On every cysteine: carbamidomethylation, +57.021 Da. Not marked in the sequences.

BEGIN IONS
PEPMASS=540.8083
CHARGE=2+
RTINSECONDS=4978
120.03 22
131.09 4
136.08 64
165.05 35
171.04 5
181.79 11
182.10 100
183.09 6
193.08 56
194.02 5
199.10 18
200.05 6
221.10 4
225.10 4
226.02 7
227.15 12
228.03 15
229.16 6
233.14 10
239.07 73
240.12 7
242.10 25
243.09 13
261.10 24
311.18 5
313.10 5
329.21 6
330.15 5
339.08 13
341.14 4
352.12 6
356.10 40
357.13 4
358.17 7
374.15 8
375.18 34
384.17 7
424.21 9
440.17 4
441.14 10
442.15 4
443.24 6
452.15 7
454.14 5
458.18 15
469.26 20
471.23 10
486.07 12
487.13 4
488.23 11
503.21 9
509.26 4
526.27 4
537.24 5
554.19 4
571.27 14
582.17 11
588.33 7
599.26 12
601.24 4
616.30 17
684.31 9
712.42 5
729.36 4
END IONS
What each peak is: y1 +Y at 182.10, y2 +G at 239.07, y3 +I at 352.12, b2 +LQ at 242.10, b3 +N at 356.10, b4 +L at 469.26, b5 +F at 616.30, b6 +L at 729.36, y1-NH3 at 165.05, y2-H2O at 221.10, b2-NH3 at 225.10, b3-NH3 at 339.08, b4-NH3 at 452.15, b5-NH3 at 599.26, b6-NH3 at 712.42, a5 at 588.33, imm F at 120.03, imm Y at 136.08, b3 M+1 at 357.13
Potential peptides: {"LQNLFLIGY": "near certain"}
Modifications: none; Calculated monoisotopic mass: 1079.6015 Da; Mass error: +0.5 ppm; Intensity explained: 51%; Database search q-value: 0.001; Neutral mass: 1079.602 Da

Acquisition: Digestion protease: trypsin. MS/MS fragmentation: HCD. Fragment m/z values are accurate only to about 0.5.